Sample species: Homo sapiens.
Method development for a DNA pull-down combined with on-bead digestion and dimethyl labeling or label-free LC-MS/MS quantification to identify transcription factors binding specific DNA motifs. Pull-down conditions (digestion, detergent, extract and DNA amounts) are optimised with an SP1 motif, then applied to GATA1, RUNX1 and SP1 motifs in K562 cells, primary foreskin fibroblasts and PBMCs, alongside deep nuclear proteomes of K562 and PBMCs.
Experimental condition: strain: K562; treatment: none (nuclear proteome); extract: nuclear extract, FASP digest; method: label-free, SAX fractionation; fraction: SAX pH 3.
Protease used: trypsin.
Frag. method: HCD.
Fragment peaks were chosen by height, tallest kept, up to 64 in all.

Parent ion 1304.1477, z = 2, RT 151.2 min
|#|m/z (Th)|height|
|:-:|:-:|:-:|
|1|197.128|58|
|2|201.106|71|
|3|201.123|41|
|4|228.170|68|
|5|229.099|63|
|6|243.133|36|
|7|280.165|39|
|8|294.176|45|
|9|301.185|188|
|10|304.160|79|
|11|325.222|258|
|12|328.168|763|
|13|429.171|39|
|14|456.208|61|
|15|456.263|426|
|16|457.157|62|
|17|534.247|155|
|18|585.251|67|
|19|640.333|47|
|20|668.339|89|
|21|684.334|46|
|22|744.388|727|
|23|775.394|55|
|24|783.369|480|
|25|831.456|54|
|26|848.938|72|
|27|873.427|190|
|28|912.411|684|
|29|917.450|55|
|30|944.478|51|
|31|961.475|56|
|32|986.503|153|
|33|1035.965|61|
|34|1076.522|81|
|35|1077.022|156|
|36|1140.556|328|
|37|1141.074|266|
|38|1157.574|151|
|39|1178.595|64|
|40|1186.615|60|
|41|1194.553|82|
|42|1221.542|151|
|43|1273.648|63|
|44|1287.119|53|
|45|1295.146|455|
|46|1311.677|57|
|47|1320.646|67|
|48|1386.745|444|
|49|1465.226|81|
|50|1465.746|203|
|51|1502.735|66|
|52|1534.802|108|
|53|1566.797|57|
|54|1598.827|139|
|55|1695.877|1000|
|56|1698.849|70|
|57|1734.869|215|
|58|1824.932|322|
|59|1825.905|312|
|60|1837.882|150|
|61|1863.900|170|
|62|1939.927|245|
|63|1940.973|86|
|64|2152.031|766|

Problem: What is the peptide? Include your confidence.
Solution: MPVKPDDEPPDLSSIIEPITEER
Posterior probability: 99%

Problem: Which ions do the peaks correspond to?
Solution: 1695.877 y15; 2152.031 y19; 328.168 b3; 744.388 y6; 912.411 b8; 783.369 b7; 1295.146 parent-H2O++; 1386.745 y12; 456.263 b4; 1140.556 y20++; 1824.932 y16; 325.222 int PVK; 1939.927 y17; 1734.869 b16; 873.427 y7; 1863.900 b17; 1077.022 y19++ isotope; 534.247 y4; 986.503 y8; 1221.542 b11; 1598.827 y14; 668.339 b6; 1076.522 y19++; 304.160 y2; 201.106 a2; 228.170 int VK; 1273.648 y11; 229.099 b2; 457.157 int PDDE; 456.208 int KPDD; 1186.615 y10; 197.128 int PV; 961.475 y17-H2O++; 201.123 int LS; 243.133 int IE

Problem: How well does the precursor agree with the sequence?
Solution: We calculate m/z 1304.1466, so the error is +0.9 ppm.